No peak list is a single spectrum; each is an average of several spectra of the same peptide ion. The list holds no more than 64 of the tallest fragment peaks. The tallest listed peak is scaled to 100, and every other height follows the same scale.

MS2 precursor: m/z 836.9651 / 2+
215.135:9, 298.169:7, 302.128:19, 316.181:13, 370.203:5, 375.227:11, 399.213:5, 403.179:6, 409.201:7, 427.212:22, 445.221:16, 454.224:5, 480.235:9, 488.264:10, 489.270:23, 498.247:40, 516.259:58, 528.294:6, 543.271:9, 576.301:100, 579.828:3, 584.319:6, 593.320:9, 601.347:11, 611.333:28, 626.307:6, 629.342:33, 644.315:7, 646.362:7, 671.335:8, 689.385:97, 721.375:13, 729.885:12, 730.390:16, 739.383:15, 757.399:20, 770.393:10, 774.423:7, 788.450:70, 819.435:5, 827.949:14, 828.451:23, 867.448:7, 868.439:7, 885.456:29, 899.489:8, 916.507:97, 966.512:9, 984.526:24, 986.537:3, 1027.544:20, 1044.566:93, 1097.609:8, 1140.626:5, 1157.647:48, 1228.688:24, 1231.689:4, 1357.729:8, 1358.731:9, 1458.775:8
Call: TLTEALQQVLSNSLR (99%)
Modified residues: none; Molecular formula: C71H125N21O25; Calculated mass: 1671.9155 Da; Order not fixed by the main ion series: T1-L2, S13-R15
Peaks accounted for: b2 215.135, b3-H2O 298.169, internal TEA 302.128, b3 316.181, internal LQQ 370.203, y3 375.227, b4-H2O 427.212, b4 445.221, a5 488.264, y4 489.270, b5-H2O 498.247, b5 516.259, y5 576.301, a6 601.347, b6-H2O 611.333, b6 629.342, y6 689.385, y13-NH3 2+ 721.375, y13 2+ 729.885, y13 2+ 13C 730.390, b7-H2O 739.383, b7 757.399, y7 788.450, precursor-H2O 2+ 827.949, precursor-H2O 2+ 13C 828.451, b8-H2O 867.448, b8-H2O 13C 868.439, b8 885.456, y8-NH3 899.489, y8 916.507, b9-H2O 966.512, b9 984.526, y9-NH3 1027.544, y9 1044.566, b10 1097.609, y10-NH3 1140.626, y10 1157.647, y11 1228.688, y12 1357.729, y12 13C 1358.731, y13 1458.775

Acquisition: In terms of species, the sample is from Zea mays. Fragment ions were generated by CID.